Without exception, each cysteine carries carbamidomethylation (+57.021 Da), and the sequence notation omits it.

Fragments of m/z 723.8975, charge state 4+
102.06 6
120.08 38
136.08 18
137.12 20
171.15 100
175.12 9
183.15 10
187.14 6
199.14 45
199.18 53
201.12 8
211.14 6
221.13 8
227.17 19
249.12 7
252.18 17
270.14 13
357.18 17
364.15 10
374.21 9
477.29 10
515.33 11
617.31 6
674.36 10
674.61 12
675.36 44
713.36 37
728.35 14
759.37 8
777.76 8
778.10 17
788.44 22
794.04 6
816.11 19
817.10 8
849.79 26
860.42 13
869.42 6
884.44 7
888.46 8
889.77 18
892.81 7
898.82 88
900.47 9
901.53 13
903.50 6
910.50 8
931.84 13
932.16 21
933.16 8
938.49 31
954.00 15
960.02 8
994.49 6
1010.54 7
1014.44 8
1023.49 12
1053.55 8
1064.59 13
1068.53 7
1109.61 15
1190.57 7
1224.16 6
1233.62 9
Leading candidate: VVFTDLGNKDLNRDKIYLICQIVR
ID confidence: high, 99%
Mods: only the fixed ones
Calculated mass: 2891.5691 Da
Protein match: Dedicator of cytokinesis protein 2 (DOCK2, Q92608)
Location: 278-301
Precursor neutral mass: 2891.561 Da
Order not fixed by the main ion series: G7-K9, D10-I16, Q21-V23
Annotation: [(171.15, "a_2"), (898.82, "y_22³⁺"), (199.18, "LI-CO internal"), (199.14, "b_2"), (675.36, "b_6"), (120.08, "imm F"), (849.79, "y_21³⁺"), (788.44, "y_6"), (816.11, "y_20³⁺"), (227.17, "LI internal"), (136.08, "imm Y"), (778.10, "y_19³⁺ M+1"), (1109.61, "b_19²⁺"), (1064.59, "y_8"), (901.53, "y_7"), (931.84, "y_23³⁺"), (674.61, "y_22⁴⁺ M+1"), (515.33, "y_4"), (364.15, "FTD internal"), (674.36, "y_22⁴⁺"), (175.12, "y_1"), (777.76, "y_19³⁺"), (960.02, "y_15²⁺"), (221.13, "FT-CO internal"), (249.12, "FT internal")]
Likely also present: ERVEDVPIPIYFPPESQR, 3+, precursor 724.38. Ions: y_6 713.36, b_6 728.35, y_7 860.42, b_8 938.49, y_8 1023.49, y_10 1233.62

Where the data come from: Taxonomy: Homo sapiens. Digested with trypsin. Precursor fragmentation: HCD.